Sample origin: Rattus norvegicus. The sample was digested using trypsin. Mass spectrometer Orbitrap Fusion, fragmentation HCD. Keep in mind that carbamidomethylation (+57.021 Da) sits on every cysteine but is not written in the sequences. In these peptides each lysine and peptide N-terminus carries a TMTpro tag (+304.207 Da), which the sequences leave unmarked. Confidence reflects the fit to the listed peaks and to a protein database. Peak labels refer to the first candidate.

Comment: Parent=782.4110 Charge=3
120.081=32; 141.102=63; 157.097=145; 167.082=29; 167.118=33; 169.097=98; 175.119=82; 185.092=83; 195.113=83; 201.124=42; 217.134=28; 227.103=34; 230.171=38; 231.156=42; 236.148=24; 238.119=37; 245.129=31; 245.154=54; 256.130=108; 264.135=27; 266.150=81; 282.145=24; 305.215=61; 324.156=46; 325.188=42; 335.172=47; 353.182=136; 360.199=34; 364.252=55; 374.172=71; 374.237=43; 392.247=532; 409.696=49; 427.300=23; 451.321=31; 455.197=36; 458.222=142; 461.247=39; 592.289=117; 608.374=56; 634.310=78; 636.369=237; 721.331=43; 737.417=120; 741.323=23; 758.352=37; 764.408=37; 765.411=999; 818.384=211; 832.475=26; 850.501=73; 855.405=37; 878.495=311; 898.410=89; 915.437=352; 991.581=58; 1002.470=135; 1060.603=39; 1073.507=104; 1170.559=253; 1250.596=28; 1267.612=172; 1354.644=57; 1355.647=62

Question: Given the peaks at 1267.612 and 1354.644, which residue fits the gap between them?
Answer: The residue mass of serine (S) is 87.032, which matches the gap of 87.032.

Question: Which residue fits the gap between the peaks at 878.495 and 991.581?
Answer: The peaks are 113.086 apart, matching leucine or isoleucine (L/I) with residue mass 113.084.

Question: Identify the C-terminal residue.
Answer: R, arginine.

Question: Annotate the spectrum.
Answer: immonium F 120.081, int PA-28 141.102, int SP-28 157.097, int SP-18 167.082, int PP-28 167.118, int PA 169.097, y1 175.119, int SP 185.092, int PP 195.113, int IS 201.124, int PF-28 217.134, int PE 227.103, int PAS-18 238.119, int PF 245.129, int PAS 256.130, int SPP-18 264.135, int PPA 266.150, int SPP 282.145, tag ion 305.215, int PPE 324.156, int SPPA 353.182, y3 360.199, a1 364.252, int PFE 374.172, b1 392.247, y7^2 409.696, int PPEM 455.197, y8^2 458.222, y4 461.247, y5 592.289, a3 608.374, y12^2 634.310, b3 636.369, y6 721.331, a4 737.417, b4 765.411, y7 818.384, a5 850.501, b5 878.495, y8-17 898.410, y8 915.437, b6 991.581, y9 1002.470, b7-18 1060.603, y10 1073.507, y11 1170.559, y12-17 1250.596, y12 1267.612, y13 1354.644, y13+i 1355.647

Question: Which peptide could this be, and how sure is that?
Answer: SPFEIISPPASPPEMTGQR
Match confidence: confident

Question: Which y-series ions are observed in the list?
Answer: y1, y3, y4, y5, y6, y7, y8, y9, y10, y11, y12 and y13.

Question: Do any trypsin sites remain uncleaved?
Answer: The peptide contains none.

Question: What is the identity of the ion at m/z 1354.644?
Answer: The ion observed at m/z 1354.644 is y13. It represents the last 13 residues (SPPASPPEMTGQR), charge 1+.

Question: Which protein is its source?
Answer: Microtubule-associated protein 1A (Map1a, P34926), residues 1757 to 1775; it is shared, with other genes numbering 1.